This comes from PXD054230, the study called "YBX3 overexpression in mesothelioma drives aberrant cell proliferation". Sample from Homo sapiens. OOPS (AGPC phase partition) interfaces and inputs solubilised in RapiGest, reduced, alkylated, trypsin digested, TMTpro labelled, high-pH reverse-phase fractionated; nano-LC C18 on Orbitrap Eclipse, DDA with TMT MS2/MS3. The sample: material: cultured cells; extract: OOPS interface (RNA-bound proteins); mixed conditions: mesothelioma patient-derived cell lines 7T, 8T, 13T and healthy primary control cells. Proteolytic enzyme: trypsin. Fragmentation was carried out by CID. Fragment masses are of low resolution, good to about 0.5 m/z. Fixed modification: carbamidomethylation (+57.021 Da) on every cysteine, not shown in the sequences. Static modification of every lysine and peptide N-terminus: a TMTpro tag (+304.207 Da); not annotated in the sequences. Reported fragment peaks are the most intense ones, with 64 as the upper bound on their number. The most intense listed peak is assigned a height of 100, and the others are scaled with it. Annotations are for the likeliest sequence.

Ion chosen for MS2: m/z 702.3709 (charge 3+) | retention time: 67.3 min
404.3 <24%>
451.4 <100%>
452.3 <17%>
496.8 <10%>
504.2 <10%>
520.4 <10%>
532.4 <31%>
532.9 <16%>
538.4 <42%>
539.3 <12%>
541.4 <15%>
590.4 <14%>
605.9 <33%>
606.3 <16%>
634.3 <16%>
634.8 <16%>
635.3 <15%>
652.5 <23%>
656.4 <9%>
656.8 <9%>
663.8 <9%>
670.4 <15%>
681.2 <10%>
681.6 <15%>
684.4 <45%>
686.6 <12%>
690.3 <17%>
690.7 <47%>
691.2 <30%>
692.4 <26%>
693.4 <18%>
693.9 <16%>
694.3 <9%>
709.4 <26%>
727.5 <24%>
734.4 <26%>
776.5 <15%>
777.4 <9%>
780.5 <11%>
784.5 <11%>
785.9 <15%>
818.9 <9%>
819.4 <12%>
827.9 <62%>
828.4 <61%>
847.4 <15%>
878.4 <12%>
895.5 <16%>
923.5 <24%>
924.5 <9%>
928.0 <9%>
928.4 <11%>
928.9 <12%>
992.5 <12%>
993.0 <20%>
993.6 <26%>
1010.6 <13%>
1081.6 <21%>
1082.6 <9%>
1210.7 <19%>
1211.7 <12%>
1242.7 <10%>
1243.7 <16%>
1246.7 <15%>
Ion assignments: b1 = 404.3; y1 = 451.4; y1 13C = 452.3; y2-H2O = 520.4; b8-H2O++ = 532.4; y2 = 538.4; y2 13C = 539.3; b8++ = 541.4; b3 = 590.4; b9++ = 605.9; b10++ = 634.8; y3 = 652.5; y4 = 709.4; b12++ = 727.5; b5 = 776.5; b5 13C = 777.4; b13++ = 784.5; b14-H2O++ = 818.9; b14++ = 827.9; y6-NH3 = 878.4; y6 = 895.5; b6 = 923.5; b6 13C = 924.5; b7 = 1010.6; b8 = 1081.6; b8 13C = 1082.6; b9 = 1210.7; b9 13C = 1211.7
Likeliest peptide: VSVGEFSAEGEGNSK, near certain
Precursor error: -1.2 ppm; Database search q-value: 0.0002; Taxon: Homo sapiens; Order taken from the database: S2-V3, G4-E5